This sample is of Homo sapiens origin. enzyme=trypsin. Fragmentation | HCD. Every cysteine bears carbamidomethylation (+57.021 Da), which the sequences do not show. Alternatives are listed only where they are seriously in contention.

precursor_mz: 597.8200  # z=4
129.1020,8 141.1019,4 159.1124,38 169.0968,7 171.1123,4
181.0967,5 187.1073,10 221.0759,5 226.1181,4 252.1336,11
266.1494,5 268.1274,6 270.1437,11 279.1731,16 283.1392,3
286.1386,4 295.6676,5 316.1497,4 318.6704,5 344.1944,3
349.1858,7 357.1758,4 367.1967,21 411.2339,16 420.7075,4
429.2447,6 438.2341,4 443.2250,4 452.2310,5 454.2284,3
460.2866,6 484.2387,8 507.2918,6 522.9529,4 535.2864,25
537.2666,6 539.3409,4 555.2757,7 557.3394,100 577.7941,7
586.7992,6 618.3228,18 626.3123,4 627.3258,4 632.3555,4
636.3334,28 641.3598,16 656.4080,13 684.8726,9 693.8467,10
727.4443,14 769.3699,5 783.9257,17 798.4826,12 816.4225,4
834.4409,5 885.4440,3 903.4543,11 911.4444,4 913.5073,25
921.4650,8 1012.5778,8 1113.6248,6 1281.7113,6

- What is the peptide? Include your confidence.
  1) SVPPATPATPTSPATVDAAVPGAGKK [fairly confident, 90%]

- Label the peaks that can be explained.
  y5	460.2866
y6	557.3394
y6++	279.1731
y7	656.4080
y8	727.4443
y9	798.4826
y10	913.5073
y11	1012.5778
y12	1113.6248
y14	1281.7113
y14++	641.3598
y15++	684.8726
y17++	783.9257
y17+++	522.9529
b2	187.1073
y1-H2O	129.1020
y14-H2O++	632.3555
b2-H2O	169.0968
b3-H2O	266.1494
b6-H2O	535.2864
a2	159.1124
internal AV	171.1123
internal PGA	226.1181
internal PAT-H2O	252.1336
internal PTS-H2O	268.1274
internal PAT	270.1437
internal PGAG	283.1392
internal PTS	286.1386
internal TVD	316.1497
internal TSPA	357.1758
internal PPAT	367.1967
internal PGAGK	411.2339
internal PATPA	438.2341
internal PTSPA	454.2284
internal PATVD	484.2387
internal PATPTS	555.2757

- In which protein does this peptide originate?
  Phostensin (PPP1R18, Q6NYC8), residues 479 to 504.

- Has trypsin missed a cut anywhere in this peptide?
  1, namely after K25.

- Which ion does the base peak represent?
  m/z 557.3394 is due to y6, that is, the last 6 residues (PGAGKK), charge 1+.

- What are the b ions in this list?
  b2.